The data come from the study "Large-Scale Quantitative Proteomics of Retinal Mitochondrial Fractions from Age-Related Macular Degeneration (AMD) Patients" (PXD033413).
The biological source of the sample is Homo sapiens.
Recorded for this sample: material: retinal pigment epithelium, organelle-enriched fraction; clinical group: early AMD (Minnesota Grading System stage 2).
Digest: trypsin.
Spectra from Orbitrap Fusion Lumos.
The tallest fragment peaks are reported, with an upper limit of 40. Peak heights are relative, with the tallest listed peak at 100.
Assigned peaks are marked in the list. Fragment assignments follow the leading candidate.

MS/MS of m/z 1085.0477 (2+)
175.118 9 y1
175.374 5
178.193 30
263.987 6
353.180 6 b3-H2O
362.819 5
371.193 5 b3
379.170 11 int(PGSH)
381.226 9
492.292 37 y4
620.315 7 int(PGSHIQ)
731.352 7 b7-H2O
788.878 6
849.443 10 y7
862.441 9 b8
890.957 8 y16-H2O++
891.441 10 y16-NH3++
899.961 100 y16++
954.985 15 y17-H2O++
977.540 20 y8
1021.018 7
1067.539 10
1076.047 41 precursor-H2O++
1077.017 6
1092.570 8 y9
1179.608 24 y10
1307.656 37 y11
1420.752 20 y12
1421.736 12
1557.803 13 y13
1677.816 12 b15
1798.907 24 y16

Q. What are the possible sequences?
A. ELQPGSHIQSDKEIDAFVR
Certainty: confident, 99%
Could also be: none close

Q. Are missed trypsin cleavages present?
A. 1, located after K12.

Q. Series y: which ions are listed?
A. y1, y4, y7, y8, y9, y10, y11, y12, y13 and y16.

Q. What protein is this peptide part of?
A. Choline dehydrogenase, mitochondrial (CHDH, Q8NE62), residues 485 to 503.